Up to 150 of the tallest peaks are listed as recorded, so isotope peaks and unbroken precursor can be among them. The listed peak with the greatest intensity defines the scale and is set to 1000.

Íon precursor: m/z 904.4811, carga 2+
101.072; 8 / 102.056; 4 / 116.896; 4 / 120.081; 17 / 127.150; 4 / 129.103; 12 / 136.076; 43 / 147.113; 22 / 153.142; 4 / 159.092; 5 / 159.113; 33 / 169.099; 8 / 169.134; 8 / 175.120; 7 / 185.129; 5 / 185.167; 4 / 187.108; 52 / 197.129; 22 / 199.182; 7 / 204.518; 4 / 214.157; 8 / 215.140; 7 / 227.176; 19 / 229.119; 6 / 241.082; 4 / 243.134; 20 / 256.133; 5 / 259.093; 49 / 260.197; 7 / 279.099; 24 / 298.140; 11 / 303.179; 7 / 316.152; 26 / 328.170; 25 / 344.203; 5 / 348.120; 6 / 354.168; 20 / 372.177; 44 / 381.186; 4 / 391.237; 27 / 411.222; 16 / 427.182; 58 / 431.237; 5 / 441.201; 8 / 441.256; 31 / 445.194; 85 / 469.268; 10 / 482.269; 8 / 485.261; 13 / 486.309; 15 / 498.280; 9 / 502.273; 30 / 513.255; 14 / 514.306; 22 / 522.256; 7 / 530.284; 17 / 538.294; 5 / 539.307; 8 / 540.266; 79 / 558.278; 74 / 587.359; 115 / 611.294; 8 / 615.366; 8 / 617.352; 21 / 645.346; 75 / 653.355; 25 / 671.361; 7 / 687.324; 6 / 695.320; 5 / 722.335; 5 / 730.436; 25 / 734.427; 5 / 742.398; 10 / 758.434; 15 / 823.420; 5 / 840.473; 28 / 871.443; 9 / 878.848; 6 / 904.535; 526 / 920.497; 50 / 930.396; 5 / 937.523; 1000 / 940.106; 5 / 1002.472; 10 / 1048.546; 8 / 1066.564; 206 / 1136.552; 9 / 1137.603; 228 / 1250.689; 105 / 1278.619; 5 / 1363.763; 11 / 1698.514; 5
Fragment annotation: 937.523 [y8]; 1137.603 [y10]; 1066.564 [y9]; 1250.689 [y11]; 445.194 [b4]; 540.266 [b5-H2O]; 558.278 [b5]; 427.182 [b4-H2O]; 187.108 [b2]; 920.497 [y8-NH3]; 259.093 [int EE]; 372.177 [int EEL]; 159.113 [a2]; 502.273 [y4]; 840.473 [y7]; 316.152 [b3]; 653.355 [b6-H2O]; 354.168 [int EEL-H2O]; 243.134 [int EL]; 227.176 [int LL]; 530.284 [a5]; 411.222 [int LAEP]; 485.261 [int EELL]; 1363.763 [y12]; 298.140 [b3-H2O]; 469.268 [y8++]; 742.398 [b7]; 871.443 [b8]; 1048.546 [y9-H2O]; 169.099 [b2-H2O]; 101.072 [Imm-Q]; 303.179 [y2]; 215.140 [int EL-CO]; 199.182 [int LL-CO]; 671.361 [b6]; 175.120 [y1]; 229.119 [int VE]; 185.129 [int LA]; 431.237 [y3]; 241.082 [int EE-H2O]; 102.056 [Imm-E]
Putative peptide: SVEELLAEPPQIAQQR
Est. probability: 0.99
Chemical formula: C78H130N22O27; Precursor mass error: +0.0 ppm; Bond coverage: 12 of 15; Source protein: Dynamin, putative (Tb03.48K5.290, Q582R3); Location: 619-634; Organism: Trypanosoma brucei; Observed mass: 1806.948 Da

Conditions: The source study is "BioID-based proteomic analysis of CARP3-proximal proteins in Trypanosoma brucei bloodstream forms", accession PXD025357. Sample source (organism): Trypanosoma brucei. Digestion protease: trypsin. Spectra from Q Exactive. Multiply charged fragments may be listed at their singly charged m/z, since the data were charge-deconvoluted.